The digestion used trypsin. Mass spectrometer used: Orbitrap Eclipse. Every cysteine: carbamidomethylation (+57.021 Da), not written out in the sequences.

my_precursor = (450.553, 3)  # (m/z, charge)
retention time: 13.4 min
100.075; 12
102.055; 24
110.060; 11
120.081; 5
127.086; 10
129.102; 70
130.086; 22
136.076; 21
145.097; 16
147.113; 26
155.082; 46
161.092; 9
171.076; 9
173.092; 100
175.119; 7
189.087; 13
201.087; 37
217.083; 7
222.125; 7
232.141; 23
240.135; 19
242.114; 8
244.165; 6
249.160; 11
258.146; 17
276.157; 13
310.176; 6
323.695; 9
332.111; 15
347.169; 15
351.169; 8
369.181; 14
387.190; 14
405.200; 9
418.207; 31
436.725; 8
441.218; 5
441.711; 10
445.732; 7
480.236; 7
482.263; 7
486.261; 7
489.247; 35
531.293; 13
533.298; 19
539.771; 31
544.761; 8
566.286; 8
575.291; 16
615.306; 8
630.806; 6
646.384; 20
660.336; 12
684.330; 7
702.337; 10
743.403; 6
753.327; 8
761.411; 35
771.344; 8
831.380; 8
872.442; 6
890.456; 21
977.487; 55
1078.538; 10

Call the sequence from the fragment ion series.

Charge 3+ and m/z 450.553 put the neutral mass of the precursor at 1348.637 Da.

For the y series, read from the C-terminus and start from water plus a proton (19.018):
y1 147.113: +128.095 = K
y2 276.157: +129.044 = E
y3 405.200: +129.043 = E
y4 533.298: +128.098 = K
y5 646.384: +113.086 = L/I
y6 761.411: +115.027 = D
y7 890.456: +129.045 = E
y8 977.487: +87.031 = S
y9 1078.538: +101.051 = T
Last y -> MH+ (whole peptide): 271.11 = a gap (residues unknown)

Partial sequence: [gap 271.11]TSEDLKEEK. Leu and Ile weigh the same, so both are written L.

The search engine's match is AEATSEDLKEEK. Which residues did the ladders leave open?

271.11 Da is AEA, whose residues add up to 271.117.
The whole peptide comes to 1348.636 Da, against 1348.637 measured.

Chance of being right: 0.99
Ions assigned: imm(E) at 102.055; y1-H2O at 129.102; y1-NH3 at 130.086; y1 at 147.113; internal TS-CO at 161.092; internal TS-H2O at 171.076; a2 at 173.092; internal TS at 189.087; b2 at 201.087; internal SE at 217.083; y2-H2O at 258.146; y2 at 276.157; y5^2 at 323.695; internal SED at 332.111; y3-H2O at 387.190; y3 at 405.200; y7-H2O^2 at 436.725; y7^2 at 445.732; internal EDLK at 486.261; y8^2 at 489.247; y4 at 533.298; y9^2 at 539.771; y10-H2O^2 at 566.286; y10^2 at 575.291; y11-H2O^2 at 630.806; y5 at 646.384; y6-H2O at 743.403; y6 at 761.411; y7-H2O at 872.442; y7 at 890.456; y8 at 977.487; y9 at 1078.538